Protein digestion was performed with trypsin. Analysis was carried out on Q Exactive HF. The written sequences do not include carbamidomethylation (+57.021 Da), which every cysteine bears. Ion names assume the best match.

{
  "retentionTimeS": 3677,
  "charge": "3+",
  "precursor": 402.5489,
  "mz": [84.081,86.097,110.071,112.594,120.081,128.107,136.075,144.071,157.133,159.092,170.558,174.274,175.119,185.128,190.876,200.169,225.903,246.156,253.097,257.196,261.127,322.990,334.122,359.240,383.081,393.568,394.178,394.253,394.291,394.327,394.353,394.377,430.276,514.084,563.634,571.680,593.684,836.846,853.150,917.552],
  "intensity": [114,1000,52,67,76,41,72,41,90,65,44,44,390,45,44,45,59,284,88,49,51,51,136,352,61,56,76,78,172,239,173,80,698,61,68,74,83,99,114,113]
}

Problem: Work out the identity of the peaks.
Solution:
| m/z | ion |
|---|---|
| 175.119 | y1 |
| 246.156 | y2 |
| 359.240 | y3 |
| 430.276 | y4 |
| 334.122 | b2 |
| 157.133 | LA-CO internal |
| 185.128 | LA internal |
| 261.127 | M[+15.9949]L internal |
| 86.097 | L/I immonium |
| 159.092 | W immonium |

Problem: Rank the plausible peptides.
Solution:
  WM[+15.9949]LESLAIAR, 99%